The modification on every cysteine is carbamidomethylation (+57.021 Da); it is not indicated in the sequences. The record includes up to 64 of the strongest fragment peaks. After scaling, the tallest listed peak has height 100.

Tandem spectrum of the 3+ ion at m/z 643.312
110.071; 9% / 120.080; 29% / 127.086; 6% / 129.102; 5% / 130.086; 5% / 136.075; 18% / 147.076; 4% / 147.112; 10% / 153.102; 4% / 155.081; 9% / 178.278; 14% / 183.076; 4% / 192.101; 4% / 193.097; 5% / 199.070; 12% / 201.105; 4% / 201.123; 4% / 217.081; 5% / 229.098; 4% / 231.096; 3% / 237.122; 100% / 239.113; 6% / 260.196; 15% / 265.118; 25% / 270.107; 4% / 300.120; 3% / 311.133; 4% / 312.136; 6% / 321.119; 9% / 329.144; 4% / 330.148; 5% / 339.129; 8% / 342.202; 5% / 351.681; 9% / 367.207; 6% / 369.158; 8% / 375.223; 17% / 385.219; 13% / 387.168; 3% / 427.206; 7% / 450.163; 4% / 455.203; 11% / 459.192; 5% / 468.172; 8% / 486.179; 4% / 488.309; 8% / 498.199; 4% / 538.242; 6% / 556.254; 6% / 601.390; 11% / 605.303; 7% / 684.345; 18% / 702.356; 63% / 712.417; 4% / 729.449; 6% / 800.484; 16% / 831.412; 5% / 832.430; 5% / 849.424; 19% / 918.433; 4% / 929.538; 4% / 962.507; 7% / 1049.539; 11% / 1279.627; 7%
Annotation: y1 +K 147.112; y3 +HT 385.219; y5 +GY 605.303; y6 +P 702.356; y6++ 351.681; y7 +F 849.424; y8 +L 962.507; y9 +S 1049.539; y11 +TE 1279.627; b2 +TY 265.118; y1-H2O 129.102; y1-NH3 130.086; y3-H2O 367.207; y6-H2O 684.345; y7-H2O 831.412; a2 237.122; int(GP-CO) 127.086; int(GP) 155.081; int(ES-H2O) 199.070; int(PM-CO) 201.105; int(SL) 201.123; int(ES) 217.081; int(PM) 229.098; int(TE) 231.096; int(HT) 239.113; int(PMT-H2O) 312.136; int(PMT) 330.148; int(GPMT) 387.168; int(PGYH) 455.203; int(PMTE) 459.192; int(PGYHT) 556.254; H immonium 110.071; F immonium 120.080; Y immonium 136.075
Putative IDs:
- TYVGPMTESLFPGYHTK | 99%
Mods: none
Formula: C89H130N20O26S
Matched intensity: 69%
Bond coverage: 9 of 16
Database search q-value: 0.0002
Protein: Multifunctional procollagen lysine hydroxylase and glycosyltransferase LH3 (PLOD3, O60568)
Protein positions: 629-645
Taxon: Homo sapiens
Order taken from the database: T1-Y2, V3-M6, T7-E8, G13-Y14, H15-T16

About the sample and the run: The analysed material came from Homo sapiens. Recorded for this sample: material: conditioned medium; strain: leader subpopulation. Cleaved with trypsin. Instrument and fragmentation method: Thermo Orbitrap Fusion Lumos Tribrid, HCD.